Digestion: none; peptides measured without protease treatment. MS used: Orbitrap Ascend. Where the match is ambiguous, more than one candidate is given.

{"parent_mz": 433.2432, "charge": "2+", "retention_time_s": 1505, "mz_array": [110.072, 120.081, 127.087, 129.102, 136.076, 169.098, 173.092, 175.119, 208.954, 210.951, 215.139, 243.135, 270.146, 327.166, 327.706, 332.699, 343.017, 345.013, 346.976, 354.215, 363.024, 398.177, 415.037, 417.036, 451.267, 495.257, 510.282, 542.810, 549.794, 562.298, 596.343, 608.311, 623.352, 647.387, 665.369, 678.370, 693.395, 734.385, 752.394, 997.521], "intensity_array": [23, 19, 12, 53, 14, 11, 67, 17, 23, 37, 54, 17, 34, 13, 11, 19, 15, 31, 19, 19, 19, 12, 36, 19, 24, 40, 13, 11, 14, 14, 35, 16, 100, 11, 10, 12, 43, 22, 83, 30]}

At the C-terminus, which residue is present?
The residue is glycine (G).

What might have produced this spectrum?
IEKPAGPPG
Chance of being right: 0.99
Could also be: none

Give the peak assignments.
169.098  internal-PA
173.092  y2
215.139  a2
243.135  b2
270.146  y3
327.166  y4
354.215  internal-KPAG
495.257  y6
596.343  b6
623.352  y7
693.395  b7
734.385  y8-H2O
752.394  y8

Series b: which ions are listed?
b2, b6 and b7.

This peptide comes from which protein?
Myosin-9 (MYH9, P35579), residues 515 to 523.

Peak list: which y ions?
y2, y3, y4, y6, y7 and y8.